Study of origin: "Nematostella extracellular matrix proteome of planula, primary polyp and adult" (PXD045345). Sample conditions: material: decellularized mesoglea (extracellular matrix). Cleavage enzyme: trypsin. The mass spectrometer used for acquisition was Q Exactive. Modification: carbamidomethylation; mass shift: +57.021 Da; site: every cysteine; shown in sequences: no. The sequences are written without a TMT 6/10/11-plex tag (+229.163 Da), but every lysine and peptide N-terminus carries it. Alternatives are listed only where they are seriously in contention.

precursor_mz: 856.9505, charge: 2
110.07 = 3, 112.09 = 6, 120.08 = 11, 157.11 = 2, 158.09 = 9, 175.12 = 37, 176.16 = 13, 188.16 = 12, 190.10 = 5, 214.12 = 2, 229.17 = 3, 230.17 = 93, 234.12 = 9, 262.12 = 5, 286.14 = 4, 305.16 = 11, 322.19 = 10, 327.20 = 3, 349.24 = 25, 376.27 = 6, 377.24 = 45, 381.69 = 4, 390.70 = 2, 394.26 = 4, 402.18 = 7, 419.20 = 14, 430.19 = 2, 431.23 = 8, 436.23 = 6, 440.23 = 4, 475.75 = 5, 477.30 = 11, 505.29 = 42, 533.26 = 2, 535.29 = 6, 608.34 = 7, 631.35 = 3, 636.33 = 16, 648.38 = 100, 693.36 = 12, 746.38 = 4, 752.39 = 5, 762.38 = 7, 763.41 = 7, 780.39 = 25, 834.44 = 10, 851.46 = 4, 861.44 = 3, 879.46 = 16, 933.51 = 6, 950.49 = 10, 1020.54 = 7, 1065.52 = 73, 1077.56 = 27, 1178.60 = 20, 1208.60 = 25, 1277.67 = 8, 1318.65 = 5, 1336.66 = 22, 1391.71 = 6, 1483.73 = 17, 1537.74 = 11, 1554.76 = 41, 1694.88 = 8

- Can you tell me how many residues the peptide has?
  The peptide has 13 residues.

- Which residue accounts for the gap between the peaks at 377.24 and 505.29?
  Observed difference: 128.05. Matching residue: glutamine (Q). Residue mass: 128.06.

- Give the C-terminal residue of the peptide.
  Arginine (R).

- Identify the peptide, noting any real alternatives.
  FQMGSVADLVNFR
P(correct): 0.99
Runners-up: n/a

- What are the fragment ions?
  112.09 -> immonium R-NH3, 120.08 -> immonium F, 157.11 -> y1-H2O, 158.09 -> y1-NH3, 175.12 -> y1, 214.12 -> VN internal, 230.17 -> cleaved tag, 234.12 -> NF-CO internal, 262.12 -> NF internal, 286.14 -> VAD internal, 305.16 -> y2-NH3, 322.19 -> y2, 327.20 -> LVN internal, 349.24 -> a1, 377.24 -> b1, 419.20 -> y3-NH3, 436.23 -> y3, 477.30 -> a2, 505.29 -> b2, 535.29 -> y4, 608.34 -> a3, 631.35 -> y5-NH3, 636.33 -> b3, 648.38 -> y5, 693.36 -> b4, 746.38 -> y6-NH3, 752.39 -> a5, 762.38 -> b5-H2O, 763.41 -> y6, 780.39 -> b5, 834.44 -> y7, 851.46 -> a6, 861.44 -> b6-H2O, 879.46 -> b6, 933.51 -> y8, 950.49 -> b7, 1020.54 -> y9, 1065.52 -> b8, 1077.56 -> y10, 1178.60 -> b9, 1208.60 -> y11, 1277.67 -> b10, 1318.65 -> y12-H2O, 1336.66 -> y12, 1391.71 -> b11

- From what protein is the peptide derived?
  MACPF domain-containing protein (NEMVEDRAFT_v1g196263, A7RF41), residues 407 to 419.